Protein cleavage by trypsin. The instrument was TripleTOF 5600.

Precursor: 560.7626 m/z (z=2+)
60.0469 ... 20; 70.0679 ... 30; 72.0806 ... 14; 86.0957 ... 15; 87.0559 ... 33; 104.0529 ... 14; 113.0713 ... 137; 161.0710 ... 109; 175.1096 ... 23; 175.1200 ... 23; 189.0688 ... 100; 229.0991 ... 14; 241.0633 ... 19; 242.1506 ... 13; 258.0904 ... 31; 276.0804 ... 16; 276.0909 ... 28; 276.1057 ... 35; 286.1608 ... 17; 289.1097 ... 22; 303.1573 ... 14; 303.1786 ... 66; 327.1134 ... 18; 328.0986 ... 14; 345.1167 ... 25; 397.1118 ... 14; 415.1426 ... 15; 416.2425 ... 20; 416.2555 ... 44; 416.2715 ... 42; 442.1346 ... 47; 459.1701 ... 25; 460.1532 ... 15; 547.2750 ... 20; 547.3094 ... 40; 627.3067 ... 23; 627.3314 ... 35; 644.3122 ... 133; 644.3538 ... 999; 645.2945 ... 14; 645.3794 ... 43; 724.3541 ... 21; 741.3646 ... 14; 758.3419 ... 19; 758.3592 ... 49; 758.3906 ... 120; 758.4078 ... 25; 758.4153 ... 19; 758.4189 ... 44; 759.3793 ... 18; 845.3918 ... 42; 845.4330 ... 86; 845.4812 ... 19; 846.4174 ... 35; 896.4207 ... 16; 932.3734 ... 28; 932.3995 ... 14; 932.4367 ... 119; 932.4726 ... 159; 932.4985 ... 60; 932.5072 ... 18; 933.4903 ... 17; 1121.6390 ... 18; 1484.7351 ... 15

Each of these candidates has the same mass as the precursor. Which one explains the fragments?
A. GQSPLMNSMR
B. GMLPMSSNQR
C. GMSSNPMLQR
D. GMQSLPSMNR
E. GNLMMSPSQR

Answer: C

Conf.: firm, 99%
Ions assigned:
imm S 60.05
imm P 70.07
imm L/I 86.10
imm N 87.06
imm M 104.05
a2 161.07
y1 175.12
b2 189.07
int(PM) 229.10
int(LQ) 242.15
b3-H2O 258.09
b3 276.11
y2-NH3 286.16
y2 303.18
b4-H2O 345.12
y3 416.26
b5-H2O 459.17
b5-NH3 460.15
y4 547.31
y5-NH3 627.33
y5 644.35
y6-NH3 741.36
y6 758.39
y7 845.43
y8 932.47
y8 isotope 933.49